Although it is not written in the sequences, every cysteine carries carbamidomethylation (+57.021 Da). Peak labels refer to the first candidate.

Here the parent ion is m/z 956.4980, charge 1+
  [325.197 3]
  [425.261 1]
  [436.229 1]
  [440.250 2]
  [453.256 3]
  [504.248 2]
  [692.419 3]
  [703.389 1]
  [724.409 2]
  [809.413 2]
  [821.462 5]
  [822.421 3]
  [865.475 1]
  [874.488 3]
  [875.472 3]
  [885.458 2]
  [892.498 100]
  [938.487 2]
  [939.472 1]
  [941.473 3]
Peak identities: y5 at 504.248; y8 at 885.458; b3 at 325.197; b4 at 453.256; y5-CH4SO at 440.250; y7-CH4SO at 724.409; y8-CH4SO at 821.462; b4-NH3 at 436.229; b7-NH3 at 703.389; a4 at 425.261; precursor-CH4SO at 892.498; precursor-H2O at 938.487; precursor-NH3 at 939.472
Rank 1: APRQPGLM(ox)A
Certainty: 85%
Calculated mass: 955.4909 Da | Matched intensity: 88% | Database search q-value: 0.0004 | Neutral mass: 955.491 Da | Residues the ladder does not order: P2-R3, P5-A9

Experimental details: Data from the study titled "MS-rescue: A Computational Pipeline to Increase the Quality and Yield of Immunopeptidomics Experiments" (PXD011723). The origin of the sample is Homo sapiens. The peptides were analyzed without enzymatic digestion. What were the spectra measured on? Orbitrap Fusion Lumos.